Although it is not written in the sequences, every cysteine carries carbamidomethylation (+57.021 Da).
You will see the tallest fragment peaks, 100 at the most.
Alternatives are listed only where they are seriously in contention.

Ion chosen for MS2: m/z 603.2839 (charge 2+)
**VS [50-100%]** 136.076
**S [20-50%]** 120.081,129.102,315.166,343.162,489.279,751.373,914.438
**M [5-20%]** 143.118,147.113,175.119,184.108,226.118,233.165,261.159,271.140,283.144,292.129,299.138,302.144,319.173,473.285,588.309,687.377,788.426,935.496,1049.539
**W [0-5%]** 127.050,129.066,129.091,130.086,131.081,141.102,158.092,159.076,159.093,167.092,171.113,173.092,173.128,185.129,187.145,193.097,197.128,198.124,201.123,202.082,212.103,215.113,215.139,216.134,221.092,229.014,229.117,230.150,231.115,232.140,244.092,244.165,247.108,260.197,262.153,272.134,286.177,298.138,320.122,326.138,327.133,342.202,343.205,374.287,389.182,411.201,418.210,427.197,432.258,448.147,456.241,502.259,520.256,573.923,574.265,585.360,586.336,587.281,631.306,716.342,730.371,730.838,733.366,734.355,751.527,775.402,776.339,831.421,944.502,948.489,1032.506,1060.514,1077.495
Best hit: unidentified
Observed mass: 1204.553 Da

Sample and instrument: The peptides come from proteins digested with trypsin. Instrument: Q Exactive HF; fragmentation: HCD.